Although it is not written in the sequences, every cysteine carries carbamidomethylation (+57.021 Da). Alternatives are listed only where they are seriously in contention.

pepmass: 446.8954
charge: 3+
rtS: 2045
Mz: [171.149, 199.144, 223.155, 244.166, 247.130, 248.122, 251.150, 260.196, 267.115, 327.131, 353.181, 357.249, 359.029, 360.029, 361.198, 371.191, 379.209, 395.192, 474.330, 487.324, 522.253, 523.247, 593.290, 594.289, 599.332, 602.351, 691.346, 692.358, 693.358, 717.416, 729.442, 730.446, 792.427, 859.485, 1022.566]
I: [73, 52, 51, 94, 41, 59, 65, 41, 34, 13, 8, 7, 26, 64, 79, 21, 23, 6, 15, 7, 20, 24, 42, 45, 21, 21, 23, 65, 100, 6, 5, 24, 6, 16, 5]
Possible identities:
1. GQMYEKDVQIK (99%)
PTMs: none | Molecular formula: C58H95N15O19S | Calculated monoisotopic mass: 1337.6649 Da | Bonds covered: 5 of 10 | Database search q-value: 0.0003 | Protein: C3/C5 convertase (LOC106569366, A0ABM3CUK0) | Residues: 626-636 | Organism: Salmo salar | Precursor neutral mass: 1337.664 Da | Order not shown by the fragments: G1-Y4, V8-Q9, I10-K11
Fragment matches: y4^2+ (244.166), y2 (260.196), y4 (487.324), y5 (602.351), y6 (730.446), y7 (859.485)

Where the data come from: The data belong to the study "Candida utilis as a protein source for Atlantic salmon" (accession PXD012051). Source species: Salmo salar. Conditions of this sample: material: blood plasma. The peptides result from digestion with trypsin. Mass spectrometer: Q Exactive.